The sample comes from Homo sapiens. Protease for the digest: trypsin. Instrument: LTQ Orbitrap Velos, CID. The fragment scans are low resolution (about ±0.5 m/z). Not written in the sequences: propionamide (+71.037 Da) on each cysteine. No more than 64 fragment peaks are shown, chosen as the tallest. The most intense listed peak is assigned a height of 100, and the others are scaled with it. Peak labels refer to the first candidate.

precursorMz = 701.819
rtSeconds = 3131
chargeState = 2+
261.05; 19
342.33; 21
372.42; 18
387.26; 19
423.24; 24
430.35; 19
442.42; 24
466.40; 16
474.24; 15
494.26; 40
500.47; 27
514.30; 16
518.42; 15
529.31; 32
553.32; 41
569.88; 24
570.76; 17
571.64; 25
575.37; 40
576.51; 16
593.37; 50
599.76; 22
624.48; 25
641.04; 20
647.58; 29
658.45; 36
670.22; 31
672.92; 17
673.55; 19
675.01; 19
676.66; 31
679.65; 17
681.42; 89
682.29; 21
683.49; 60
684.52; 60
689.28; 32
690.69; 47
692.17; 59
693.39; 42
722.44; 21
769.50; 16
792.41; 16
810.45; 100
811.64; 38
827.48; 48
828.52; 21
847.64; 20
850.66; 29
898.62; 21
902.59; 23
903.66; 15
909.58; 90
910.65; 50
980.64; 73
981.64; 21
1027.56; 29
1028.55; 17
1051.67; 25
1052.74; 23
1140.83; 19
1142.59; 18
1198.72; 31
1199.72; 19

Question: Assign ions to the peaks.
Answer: 423.24 = b4, 466.40 = a5, 494.26 = b5, 553.32 = y4, 575.37 = b6-H2O, 576.51 = b6-H2O 13C, 593.37 = b6, 624.48 = y5, 673.55 = y12++, 681.42 = y6, 682.29 = y6 13C, 722.44 = b7, 792.41 = y7-H2O, 810.45 = y7, 811.64 = y7 13C, 909.58 = y8, 910.65 = y8 13C, 980.64 = y9, 981.64 = y9 13C, 1051.67 = y10, 1142.59 = b11, 1198.72 = y11, 1199.72 = y11 13C

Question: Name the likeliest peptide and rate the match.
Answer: GM[Oxidation]FAAVEGAYENK
Posterior probability: 99%